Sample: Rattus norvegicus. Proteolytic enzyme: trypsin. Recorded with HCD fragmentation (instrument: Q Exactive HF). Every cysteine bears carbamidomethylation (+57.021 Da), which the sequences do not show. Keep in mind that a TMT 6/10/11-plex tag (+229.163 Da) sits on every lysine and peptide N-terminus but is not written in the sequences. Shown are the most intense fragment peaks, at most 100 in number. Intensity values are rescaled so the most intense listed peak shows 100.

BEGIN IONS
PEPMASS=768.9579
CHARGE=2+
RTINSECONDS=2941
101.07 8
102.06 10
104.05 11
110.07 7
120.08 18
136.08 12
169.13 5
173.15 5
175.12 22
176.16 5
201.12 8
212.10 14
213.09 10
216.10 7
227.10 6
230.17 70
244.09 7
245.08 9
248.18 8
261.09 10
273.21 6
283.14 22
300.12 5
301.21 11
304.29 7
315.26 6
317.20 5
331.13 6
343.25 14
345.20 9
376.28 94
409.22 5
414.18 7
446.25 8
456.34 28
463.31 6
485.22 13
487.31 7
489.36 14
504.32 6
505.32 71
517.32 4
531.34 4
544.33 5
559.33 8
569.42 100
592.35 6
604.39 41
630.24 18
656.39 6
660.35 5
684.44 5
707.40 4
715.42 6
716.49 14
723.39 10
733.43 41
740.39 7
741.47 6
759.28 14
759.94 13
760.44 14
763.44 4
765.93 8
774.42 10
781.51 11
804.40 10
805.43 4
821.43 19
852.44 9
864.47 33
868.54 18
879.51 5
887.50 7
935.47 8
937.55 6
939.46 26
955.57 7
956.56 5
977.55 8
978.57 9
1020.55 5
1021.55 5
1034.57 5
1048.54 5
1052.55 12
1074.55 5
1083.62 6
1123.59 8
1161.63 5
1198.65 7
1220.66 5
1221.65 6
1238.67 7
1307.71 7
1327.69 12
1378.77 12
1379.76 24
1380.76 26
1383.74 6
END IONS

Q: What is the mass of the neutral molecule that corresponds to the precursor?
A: Neutral mass: 1535.901 Da; formula: (m/z − 1.00728) × 2.

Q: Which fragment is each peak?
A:
mz,ion
120.08,imm F
230.17,intact tag
317.20,a(1)
345.20,b(1)
376.28,y(1)
446.25,b(2)
489.36,y(2)
531.34,a(3)
559.33,b(3)
716.49,y(4)
759.94,prec-H2O^2
760.44,prec-NH3^2
821.43,b(5)
935.47,b(6)
978.57,y(6)
1048.54,b(7)
1161.63,b(8)

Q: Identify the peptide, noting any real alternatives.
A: DTIFDNILK
Certainty: firm
Other possibilities: none found
Probably co-isolated: SSIQELFQSIR, 2+, precursor 768.94. Ions: y(1) 175.12, b(3) 517.32, b(5) 774.42, b(6) 887.50, y(8) 1020.55, b(7) 1034.57, y(10) 1220.66